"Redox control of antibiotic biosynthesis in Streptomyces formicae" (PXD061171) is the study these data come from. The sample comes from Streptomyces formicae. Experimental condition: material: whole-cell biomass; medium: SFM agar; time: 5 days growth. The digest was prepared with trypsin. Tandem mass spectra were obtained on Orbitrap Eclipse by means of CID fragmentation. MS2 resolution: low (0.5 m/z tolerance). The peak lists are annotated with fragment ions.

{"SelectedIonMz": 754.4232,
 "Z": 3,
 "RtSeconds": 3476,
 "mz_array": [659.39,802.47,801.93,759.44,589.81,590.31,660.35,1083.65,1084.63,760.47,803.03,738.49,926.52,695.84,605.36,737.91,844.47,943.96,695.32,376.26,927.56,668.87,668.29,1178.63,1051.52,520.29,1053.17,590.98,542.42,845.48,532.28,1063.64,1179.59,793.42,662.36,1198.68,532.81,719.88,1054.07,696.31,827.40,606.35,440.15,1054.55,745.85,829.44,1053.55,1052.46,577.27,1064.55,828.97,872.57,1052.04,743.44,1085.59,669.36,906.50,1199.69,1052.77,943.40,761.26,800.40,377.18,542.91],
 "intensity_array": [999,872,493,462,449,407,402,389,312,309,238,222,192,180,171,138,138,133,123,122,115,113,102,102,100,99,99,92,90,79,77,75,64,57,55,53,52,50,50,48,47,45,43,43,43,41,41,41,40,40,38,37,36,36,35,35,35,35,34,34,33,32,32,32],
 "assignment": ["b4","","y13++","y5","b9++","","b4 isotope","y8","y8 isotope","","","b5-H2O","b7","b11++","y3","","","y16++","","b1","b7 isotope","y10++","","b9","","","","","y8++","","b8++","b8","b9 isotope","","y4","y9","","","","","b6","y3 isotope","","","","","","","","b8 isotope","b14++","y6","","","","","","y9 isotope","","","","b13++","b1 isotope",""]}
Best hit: [TMTpro]-APADPAVHDPNLPGPGK[TMTpro]
Confidence: secure
Runners-up: n/a
Modifications: a TMTpro tag on the N-terminus and a TMTpro tag on K17 | Molecular formula: C89[13C]14H163N23[15N]4O29 | Calculated monoisotopic mass: 2260.2461 Da | Precursor error: +0.7 ppm | Backbone bonds with an ion: 10 of 16 | Taxon: Streptomyces formicae | Neutral mass: 2260.248 Da | Termini: one end was not made by the enzyme | Order not shown by the fragments: P2-D4, P5-A6, P10-N11, P15-K17